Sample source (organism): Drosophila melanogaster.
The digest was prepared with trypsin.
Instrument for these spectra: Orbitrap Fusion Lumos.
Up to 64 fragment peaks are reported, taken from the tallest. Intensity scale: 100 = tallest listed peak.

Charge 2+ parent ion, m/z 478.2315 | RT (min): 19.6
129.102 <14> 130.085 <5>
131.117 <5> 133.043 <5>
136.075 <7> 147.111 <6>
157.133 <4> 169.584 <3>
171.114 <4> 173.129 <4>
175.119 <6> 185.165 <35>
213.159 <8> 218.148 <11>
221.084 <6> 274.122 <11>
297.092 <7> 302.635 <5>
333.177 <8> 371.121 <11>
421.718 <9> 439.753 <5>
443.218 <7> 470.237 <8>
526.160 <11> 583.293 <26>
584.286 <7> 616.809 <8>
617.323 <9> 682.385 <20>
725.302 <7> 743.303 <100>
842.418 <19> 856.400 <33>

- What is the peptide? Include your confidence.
  1) VLC(+57.02)SYDAK: confident, 98%

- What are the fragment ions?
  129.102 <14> [y1-18] 130.085 <5> [y1-17]
131.117 <5> [?] 133.043 <5> [immonium C(cam)]
136.075 <7> [immonium Y] 147.111 <6> [y1]
157.133 <4> [?] 169.584 <3> [?]
171.114 <4> [?] 173.129 <4> [?]
175.119 <6> [?] 185.165 <35> [a2]
213.159 <8> [b2] 218.148 <11> [y2]
221.084 <6> [?] 274.122 <11> [internal-LC(+57.02)]
297.092 <7> [?] 302.635 <5> [?]
333.177 <8> [y3] 371.121 <11> [?]
421.718 <9> [?] 439.753 <5> [?]
443.218 <7> [?] 470.237 <8> [?]
526.160 <11> [internal-C(+57.02)SYD] 583.293 <26> [?]
584.286 <7> [?] 616.809 <8> [?]
617.323 <9> [?] 682.385 <20> [?]
725.302 <7> [y6-18] 743.303 <100> [y6]
842.418 <19> [?] 856.400 <33> [y7]

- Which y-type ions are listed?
  y1, y2, y3, y6 and y7.